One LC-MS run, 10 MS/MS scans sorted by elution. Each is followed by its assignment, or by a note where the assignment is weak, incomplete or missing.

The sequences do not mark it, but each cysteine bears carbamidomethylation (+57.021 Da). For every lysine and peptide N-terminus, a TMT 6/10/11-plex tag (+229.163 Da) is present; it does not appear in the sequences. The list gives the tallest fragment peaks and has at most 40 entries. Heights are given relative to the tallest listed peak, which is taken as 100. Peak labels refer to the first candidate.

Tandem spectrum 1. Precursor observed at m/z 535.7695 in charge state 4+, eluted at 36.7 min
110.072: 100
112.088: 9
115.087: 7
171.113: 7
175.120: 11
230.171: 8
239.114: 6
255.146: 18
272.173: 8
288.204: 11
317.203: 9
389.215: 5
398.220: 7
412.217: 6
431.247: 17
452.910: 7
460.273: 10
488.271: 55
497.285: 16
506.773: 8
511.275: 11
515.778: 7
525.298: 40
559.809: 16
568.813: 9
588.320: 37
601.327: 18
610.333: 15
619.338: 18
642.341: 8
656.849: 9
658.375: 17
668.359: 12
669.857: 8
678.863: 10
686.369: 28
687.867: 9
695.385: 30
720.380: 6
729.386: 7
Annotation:
175.12 y1
272.17 y2
497.29 y4
695.39 y6
525.30 y9++
317.20 b1
431.25 b2
488.27 b3
686.37 b5
412.22 b6++
255.15 y2-NH3
559.81 y10-H3PO4++
610.33 y11-H3PO4++
678.86 y12-H3PO4++
729.39 y13-H3PO4++
668.36 b5-H2O
460.27 a3
658.38 a5
511.28 parent-H3PO4++++
239.11 internal TH
110.07 imm. H
112.09 imm. R-NH3
230.17 whole tag
Match: SNGPTHTS[Phospho]PTRPTPQPR (fairly confident, 90%); alternatively SNGPTHT[Phospho]SPTRPTPQPR (doubtful, 5%)
Mass error: +3.0 ppm; Matched intensity: 72%; Protein's organism: Mus musculus

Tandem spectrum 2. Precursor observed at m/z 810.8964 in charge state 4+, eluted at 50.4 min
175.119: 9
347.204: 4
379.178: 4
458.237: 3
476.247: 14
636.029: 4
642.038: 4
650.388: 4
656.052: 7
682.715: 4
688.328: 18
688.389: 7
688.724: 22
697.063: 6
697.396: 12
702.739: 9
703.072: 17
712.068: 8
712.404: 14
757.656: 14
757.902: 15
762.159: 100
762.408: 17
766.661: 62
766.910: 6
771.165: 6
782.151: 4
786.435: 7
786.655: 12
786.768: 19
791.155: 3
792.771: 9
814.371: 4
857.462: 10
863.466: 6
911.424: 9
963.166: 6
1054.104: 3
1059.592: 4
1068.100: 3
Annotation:
175.12 y1
347.20 y3
476.25 y4
688.33 y6
650.39 b8++
458.24 y4-H2O
379.18 y7-H3PO4++
814.37 y8-H3PO4
911.42 y9-H3PO4
Match: KGGALREERPGAAGGGAS[Phospho]APGS[Phospho]PDETAR (fairly confident, 90%)
Mass error: +2.3 ppm; Matched intensity: 14%; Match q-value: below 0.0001; Protein's organism: Mus musculus

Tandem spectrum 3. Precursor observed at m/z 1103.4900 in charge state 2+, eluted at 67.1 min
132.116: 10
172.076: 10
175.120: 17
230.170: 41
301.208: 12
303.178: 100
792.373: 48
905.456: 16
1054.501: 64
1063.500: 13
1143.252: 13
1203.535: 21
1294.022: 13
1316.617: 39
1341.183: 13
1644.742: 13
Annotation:
175.12 y1
303.18 y3
1203.54 y15
1316.62 y16
301.21 b1
1644.74 y20-H3PO4
792.37 b6-H3PO4
905.46 b7-H3PO4
1054.50 parent-H3PO4++
230.17 whole tag
Match: AYS[Phospho]GSDLPSGTGSGGGGADGAR (tentative, 45%); alternatively AYSGS[Phospho]DLPSGTGSGGGGADGAR (tentative, 45%)
Protein's organism: Mus musculus

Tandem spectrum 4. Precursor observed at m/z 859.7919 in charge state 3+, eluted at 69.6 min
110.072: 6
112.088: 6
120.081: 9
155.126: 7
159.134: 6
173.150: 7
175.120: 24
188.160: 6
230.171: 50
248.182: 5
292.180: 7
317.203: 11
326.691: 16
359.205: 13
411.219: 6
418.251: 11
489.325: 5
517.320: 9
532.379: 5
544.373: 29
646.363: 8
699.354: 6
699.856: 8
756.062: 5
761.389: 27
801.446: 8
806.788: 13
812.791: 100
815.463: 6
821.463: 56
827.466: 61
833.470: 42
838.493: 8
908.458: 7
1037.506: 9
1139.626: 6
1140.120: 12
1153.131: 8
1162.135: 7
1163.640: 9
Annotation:
175.12 y1
532.38 y2
544.37 y5++
317.20 b1
418.25 b2
517.32 b3
646.36 b4
761.39 b5
908.46 b6
1037.51 b7
1153.13 b15-H3PO4++
489.33 a3
112.09 imm. R-NH3
120.08 imm. F
230.17 whole tag
Match: STVEDFEANTS[Phospho]PTKKR (fairly confident, 85%); alternatively STVEDFEANT[Phospho]SPTKKR (doubtful, 15%)
Mass error: +3.2 ppm; Matched intensity: 34%; Protein's organism: Mus musculus

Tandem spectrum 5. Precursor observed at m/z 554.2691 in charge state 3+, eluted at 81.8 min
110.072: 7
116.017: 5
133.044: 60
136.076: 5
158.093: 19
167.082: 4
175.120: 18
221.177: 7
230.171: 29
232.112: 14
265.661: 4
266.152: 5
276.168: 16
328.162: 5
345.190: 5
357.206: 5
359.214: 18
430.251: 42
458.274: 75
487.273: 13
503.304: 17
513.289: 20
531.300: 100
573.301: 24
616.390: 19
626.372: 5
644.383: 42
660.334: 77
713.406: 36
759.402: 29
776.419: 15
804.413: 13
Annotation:
175.12 y1
276.17 y2
359.21 b1
430.25 b2
531.30 b3
644.38 b4
804.41 b5
158.09 y1-NH3
345.19 y3-H3PO4
458.27 y4-H3PO4
573.30 y5-H3PO4
660.33 y6-H3PO4
759.40 y7-H3PO4
513.29 b3-H2O
626.37 b4-H2O
503.30 a3
616.39 a4
776.42 a5
133.04 imm. C(cam)
230.17 whole tag
Match: EATLCVSDLS[Phospho]TR (fairly confident, 95%)
Mass error: +6.8 ppm; Matched intensity: 85%; Protein's organism: Mus musculus

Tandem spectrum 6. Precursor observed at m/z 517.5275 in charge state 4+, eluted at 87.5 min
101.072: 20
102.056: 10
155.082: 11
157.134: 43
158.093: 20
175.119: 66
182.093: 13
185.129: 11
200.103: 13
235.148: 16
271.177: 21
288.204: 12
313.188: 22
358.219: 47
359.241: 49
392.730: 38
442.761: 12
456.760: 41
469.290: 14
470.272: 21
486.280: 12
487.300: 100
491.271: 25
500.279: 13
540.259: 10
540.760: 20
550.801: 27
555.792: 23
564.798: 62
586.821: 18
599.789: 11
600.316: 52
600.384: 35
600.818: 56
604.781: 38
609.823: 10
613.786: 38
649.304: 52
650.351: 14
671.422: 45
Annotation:
175.12 y1
288.20 y2
359.24 y3
487.30 y4
600.38 y5
671.42 y6
358.22 b4++
613.79 b8++
649.30 b9++
158.09 y1-NH3
271.18 y2-NH3
469.29 y4-H2O
470.27 y4-NH3
392.73 b5-H3PO4++
456.76 b6-H3PO4++
500.28 b7-H3PO4++
540.26 b7-H2O++
564.80 b8-H3PO4++
604.78 b8-H2O++
600.32 b9-H3PO4++
157.13 internal AI-CO
185.13 internal AI
200.10 internal QA
313.19 internal AIQ
101.07 imm. Q
102.06 imm. E
600.82 b9-H3PO4++ isotope
Match: LRTDS[Phospho]QSEAVAIQAIR (fairly confident, 95%)
Mass error: +4.1 ppm; Matched intensity: 82%; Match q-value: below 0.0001; Protein's organism: Mus musculus

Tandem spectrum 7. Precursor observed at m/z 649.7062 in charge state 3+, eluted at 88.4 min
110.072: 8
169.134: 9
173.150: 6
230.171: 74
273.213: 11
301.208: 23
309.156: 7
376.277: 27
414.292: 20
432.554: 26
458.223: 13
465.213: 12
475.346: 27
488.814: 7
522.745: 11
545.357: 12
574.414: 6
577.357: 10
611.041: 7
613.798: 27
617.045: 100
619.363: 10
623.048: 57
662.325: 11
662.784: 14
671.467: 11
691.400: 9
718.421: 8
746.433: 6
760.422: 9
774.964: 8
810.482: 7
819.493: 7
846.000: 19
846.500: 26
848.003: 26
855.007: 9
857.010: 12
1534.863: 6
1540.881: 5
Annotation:
376.28 y1
619.36 y3
488.81 y4++
545.36 y5++
301.21 b1
414.29 b2
577.36 b3
691.40 b4
718.42 y8-H3PO4++
774.96 y9-H3PO4++
760.42 b5-H3PO4
273.21 a1
617.05 parent-H3PO4+++
230.17 whole tag
Match: ALYNS[Phospho]IKNEK (confident, 99%)
Mass error: +6.2 ppm; Matched intensity: 46%; Protein's organism: Mus musculus

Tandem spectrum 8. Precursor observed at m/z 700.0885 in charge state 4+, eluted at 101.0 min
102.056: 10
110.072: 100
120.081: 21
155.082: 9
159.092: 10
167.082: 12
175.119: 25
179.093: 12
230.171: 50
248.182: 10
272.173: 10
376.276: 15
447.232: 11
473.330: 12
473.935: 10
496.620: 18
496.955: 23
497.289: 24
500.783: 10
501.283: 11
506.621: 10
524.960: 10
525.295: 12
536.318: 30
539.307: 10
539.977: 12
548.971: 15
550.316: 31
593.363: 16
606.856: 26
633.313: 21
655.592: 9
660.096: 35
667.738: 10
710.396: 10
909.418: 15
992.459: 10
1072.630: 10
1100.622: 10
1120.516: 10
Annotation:
175.12 y1
447.23 y4
633.31 y5
909.42 y7
500.78 b8++
550.32 b9++
606.86 b10++
992.46 y8-CH4SO
1120.52 y10-CH4SO
102.06 imm. E
110.07 imm. H
120.08 imm. F
159.09 imm. W
230.17 whole tag
501.28 b8++ isotope
Match: NFRPAGGAVLHS[Phospho]PGAM[Oxidation]FEWGSQR (fairly confident, 90%)
Mass error: +3.2 ppm; Matched intensity: 50%; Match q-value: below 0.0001; Protein's organism: Mus musculus

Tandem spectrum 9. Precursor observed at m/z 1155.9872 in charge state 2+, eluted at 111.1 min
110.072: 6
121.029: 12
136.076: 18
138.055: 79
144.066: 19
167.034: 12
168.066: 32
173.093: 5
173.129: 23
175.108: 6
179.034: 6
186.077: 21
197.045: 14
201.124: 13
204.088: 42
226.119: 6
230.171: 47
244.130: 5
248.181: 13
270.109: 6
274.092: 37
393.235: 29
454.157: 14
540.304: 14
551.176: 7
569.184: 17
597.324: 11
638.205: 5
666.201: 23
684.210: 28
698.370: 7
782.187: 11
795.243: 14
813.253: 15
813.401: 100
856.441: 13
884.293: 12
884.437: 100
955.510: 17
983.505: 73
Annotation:
175.11 y2
393.24 b1
540.30 b2
597.32 b3
698.37 b4
813.40 b5
884.44 b6
983.51 b7
856.44 a6
955.51 a7
226.12 internal AAT-H2O
244.13 internal AAT
270.11 internal PDG
136.08 imm. Y
230.17 whole tag
Match: YFGTDAVPDGS[Phospho]DDDEAATVG (tentative, 60%); alternatively YFGTDAVPDGSDDDEAAT[Phospho]VG (doubtful, 30%)
Protein's organism: Mus musculus

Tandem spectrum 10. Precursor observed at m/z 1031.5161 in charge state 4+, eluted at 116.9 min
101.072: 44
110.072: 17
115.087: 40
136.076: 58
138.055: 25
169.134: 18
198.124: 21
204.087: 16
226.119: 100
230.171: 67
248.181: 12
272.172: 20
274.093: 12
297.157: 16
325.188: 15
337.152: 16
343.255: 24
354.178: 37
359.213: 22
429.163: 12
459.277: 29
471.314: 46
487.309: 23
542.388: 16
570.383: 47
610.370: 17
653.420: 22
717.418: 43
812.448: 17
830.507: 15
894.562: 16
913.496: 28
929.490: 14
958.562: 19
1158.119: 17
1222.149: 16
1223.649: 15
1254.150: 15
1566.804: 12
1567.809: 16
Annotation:
343.26 b1
471.31 b2
570.38 b3
717.42 b4
830.51 b5
958.56 b6
1223.65 y10-H3PO4
653.42 b4-CH4SO
894.56 b6-CH4SO
542.39 a3
297.16 internal PQA
354.18 internal QPQ
429.16 internal PSED
101.07 imm. Q
136.08 imm. Y
230.17 whole tag
Match: LQVM[Oxidation]IQPSEDIVRPENGPEQPQAGSSAS[Phospho]KEAYI (doubtful, 15%); alternatively LQVM[Oxidation]IQPSEDIVRPENGPEQPQAGSS[Phospho]ASKEAYI (doubtful, 15%); alternatively LQVM[Oxidation]IQPSEDIVRPENGPEQPQAGS[Phospho]SASKEAYI (doubtful, 15%); alternatively LQVM[Oxidation]IQPS[Phospho]EDIVRPENGPEQPQAGSSASKEAYI (doubtful, 5%)

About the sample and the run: This sample is of Mus musculus origin. Recorded for this sample: method: TMT labelled, phosphopeptide enrichment, LC-MS/MS. enzyme=trypsin. The data were collected using HCD fragmentation.